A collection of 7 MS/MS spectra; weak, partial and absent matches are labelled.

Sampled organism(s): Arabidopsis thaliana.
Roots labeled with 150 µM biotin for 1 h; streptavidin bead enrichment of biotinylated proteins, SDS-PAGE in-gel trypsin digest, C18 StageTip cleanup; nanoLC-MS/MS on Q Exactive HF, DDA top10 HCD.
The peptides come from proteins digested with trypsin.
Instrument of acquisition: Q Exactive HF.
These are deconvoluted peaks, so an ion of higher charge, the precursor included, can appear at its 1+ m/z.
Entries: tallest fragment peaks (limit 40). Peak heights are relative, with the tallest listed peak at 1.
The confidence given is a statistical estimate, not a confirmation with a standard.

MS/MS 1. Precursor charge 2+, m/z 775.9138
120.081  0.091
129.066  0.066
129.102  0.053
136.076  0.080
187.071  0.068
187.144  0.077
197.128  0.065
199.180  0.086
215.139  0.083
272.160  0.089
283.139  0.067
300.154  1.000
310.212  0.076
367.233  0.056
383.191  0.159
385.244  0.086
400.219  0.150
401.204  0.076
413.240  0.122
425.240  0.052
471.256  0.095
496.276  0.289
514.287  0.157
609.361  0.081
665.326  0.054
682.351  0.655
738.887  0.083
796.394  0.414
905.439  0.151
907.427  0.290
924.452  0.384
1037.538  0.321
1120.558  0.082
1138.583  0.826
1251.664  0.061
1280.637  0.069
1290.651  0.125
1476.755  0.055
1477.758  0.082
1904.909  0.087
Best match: ADLITIQNPNAVD(-18.01)GK, 0.85
Assignments:
300.154 b3
1138.583 y11
682.351 y7
796.394 y8
924.452 y9
1037.538 y10
907.427 y9-NH3
496.276 b5-H2O
383.191 y4-NH3
514.287 b5
400.219 y4
413.240 b4
471.256 y5
272.160 a3
385.244 a4
215.139 int(IT)
609.361 b6-H2O
187.144 int(IT-CO)
187.071 b2
283.139 y3-H2O
197.128 int(IT-H2O)
1251.664 y12
665.326 y7-NH3
129.102 y1-H2O

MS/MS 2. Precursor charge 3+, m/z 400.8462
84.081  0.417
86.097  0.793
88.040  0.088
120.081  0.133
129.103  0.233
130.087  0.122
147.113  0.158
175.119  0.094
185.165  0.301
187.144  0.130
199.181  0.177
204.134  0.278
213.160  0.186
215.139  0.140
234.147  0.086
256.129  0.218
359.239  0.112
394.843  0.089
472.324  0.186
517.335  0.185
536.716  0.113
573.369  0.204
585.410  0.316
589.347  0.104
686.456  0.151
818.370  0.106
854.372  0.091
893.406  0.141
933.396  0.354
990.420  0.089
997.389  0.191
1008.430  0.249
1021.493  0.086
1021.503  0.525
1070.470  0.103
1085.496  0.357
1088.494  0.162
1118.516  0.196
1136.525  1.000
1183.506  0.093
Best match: unassigned

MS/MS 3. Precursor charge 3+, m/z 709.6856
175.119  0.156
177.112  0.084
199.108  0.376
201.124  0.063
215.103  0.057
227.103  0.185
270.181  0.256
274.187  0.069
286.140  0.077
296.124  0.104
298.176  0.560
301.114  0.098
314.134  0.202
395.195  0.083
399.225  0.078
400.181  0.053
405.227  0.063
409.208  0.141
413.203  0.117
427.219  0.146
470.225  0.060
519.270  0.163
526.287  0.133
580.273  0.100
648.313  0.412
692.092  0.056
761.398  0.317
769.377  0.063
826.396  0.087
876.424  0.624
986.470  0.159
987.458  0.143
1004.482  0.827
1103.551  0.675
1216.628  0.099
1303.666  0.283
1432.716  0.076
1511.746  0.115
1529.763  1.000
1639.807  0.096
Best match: (+27.99)-VAVDGQPESIVQDIENMVR, 0.85
Assignments:
1529.763 y13
1004.482 y8
1103.551 y9
876.424 y7
298.176 b3
648.313 y5
199.108 b2
761.398 y6
1303.666 y11
270.181 a3
314.134 int(PES)
227.103 int(PE)
519.270 y4
986.470 y8-H2O
175.119 y1
427.219 int(PESI)
987.458 y8-NH3
526.287 int(PESIV)
413.203 b4
1511.746 y13-H2O
296.124 int(PES-H2O)
580.273 b6-H2O
1216.628 y10
301.114 int(DGQ)
1639.807 y14-H2O
395.195 b4-H2O
286.140 int(AVD)
1432.716 y12
274.187 y2
201.124 int(SI)
405.227 y3
470.225 b5
215.103 int(VD)
400.181 int(VDGQ)

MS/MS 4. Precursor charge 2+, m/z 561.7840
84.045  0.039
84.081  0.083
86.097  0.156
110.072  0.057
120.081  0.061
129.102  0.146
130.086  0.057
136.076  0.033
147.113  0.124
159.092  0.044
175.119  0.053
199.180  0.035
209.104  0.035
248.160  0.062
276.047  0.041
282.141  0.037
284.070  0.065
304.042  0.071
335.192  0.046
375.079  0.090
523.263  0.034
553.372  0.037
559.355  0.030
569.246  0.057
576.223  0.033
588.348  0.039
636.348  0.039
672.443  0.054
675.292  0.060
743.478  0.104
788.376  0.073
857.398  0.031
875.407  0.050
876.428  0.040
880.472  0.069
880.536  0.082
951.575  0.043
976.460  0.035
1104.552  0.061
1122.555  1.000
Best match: C(+39.99)RFEVLSTK, 0.70
Assignments:
1122.555 parent
86.097 imm(L/I)
129.102 y1-H2O
147.113 y1
84.081 imm(K-NH3)
788.376 b6
248.160 y2
120.081 imm(F)
675.292 b5
130.086 y1-NH3
875.407 b7
335.192 y3
84.045 imm(E-H2O)
976.460 b8
576.223 b4
857.398 b7-H2O

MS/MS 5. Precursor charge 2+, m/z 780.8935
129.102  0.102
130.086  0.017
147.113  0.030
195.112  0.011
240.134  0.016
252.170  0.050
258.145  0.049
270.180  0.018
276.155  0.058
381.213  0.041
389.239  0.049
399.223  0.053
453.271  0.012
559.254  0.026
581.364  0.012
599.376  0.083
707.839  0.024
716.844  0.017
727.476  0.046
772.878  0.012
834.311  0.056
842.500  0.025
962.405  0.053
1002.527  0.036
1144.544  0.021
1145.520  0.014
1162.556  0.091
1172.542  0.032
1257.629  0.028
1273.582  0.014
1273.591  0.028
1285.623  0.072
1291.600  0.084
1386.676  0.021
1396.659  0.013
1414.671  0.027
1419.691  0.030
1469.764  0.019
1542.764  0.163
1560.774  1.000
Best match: (+27.99)-LKEC(+57.02)C(+57.02)DKPLLEK, 0.85
Assignments:
1560.774 parent
129.102 y1-H2O
1162.556 y9
1291.600 y10
599.376 y5
1285.623 b10
276.155 y2
834.311 b6
962.405 b7
399.223 b3
252.170 b2-H2O
258.145 y2-H2O
389.239 y3
727.476 y6
381.213 b3-H2O
1002.527 y8
1172.542 b9
147.113 y1
1419.691 y11
1273.591 y10-H2O
1257.629 a10
1414.671 b11
559.254 b4
842.500 y7
707.839 b11++
1386.676 a11
1144.544 y9-H2O
270.180 b2
130.086 y1-NH3
1396.659 b11-H2O
453.271 int(PLLE)
581.364 y5-H2O

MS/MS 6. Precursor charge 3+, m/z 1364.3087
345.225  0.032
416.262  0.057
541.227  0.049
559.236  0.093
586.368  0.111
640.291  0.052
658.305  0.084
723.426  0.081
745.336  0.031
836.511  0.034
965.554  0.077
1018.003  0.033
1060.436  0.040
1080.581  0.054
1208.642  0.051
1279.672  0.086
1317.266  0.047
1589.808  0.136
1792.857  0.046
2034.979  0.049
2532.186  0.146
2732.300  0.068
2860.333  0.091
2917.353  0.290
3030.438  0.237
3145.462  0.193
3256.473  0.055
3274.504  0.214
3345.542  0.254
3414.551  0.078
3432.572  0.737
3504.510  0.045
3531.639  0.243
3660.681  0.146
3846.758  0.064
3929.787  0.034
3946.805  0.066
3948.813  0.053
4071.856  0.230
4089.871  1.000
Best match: AATGEEVSAEDLGGATVHC(+57.02)TVSGVSDYFAQDELHGLAIGR with an M+1 precursor, 0.99
Assignments:
3432.572 y33
2917.353 y28
3345.542 y32
3531.639 y34
3030.438 y29
3274.504 y31
3145.462 y30
3660.681 y35
2532.186 y23
1589.808 y14
586.368 y6
559.236 b6
2860.333 y27
1279.672 y12
658.305 b7
723.426 y7
3414.551 y33-H2O
965.554 y9
2732.300 y25
3846.758 y37
416.262 y4
3256.473 y31-H2O
1080.581 y10
640.291 b7-H2O
1208.642 y11
2034.979 y19
541.227 b6-H2O
3504.510 b34
1060.436 b11
3929.787 y38-H2O
836.511 y8
1018.003 y19++
345.225 y3
745.336 b8

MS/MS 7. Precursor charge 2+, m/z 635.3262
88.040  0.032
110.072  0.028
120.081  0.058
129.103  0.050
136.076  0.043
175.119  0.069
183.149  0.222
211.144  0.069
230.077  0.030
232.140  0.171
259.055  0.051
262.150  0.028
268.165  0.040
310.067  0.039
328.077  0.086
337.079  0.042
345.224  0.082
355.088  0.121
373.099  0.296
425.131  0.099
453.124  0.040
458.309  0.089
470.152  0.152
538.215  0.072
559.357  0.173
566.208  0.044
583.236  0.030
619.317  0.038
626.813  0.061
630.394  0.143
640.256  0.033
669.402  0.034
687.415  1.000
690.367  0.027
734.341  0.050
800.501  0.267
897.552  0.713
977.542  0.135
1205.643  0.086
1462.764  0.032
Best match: (+27.99)-DDNPIGATLIGR, 0.80
Assignments:
687.415 y7
897.552 y9
373.099 b3
800.501 y8
183.149 int(PI-CO)
559.357 y5
232.140 y2
470.152 b4
630.394 y6
355.088 b3-H2O
458.309 y4
345.224 y3
175.119 y1
211.144 int(PI)
626.813 parent-NH3++
259.055 b2
566.208 b5-NH3
268.165 int(PIG)
453.124 b4-NH3
669.402 y7-H2O
640.256 b6
88.040 imm(D)
230.077 int(DN)
583.236 b5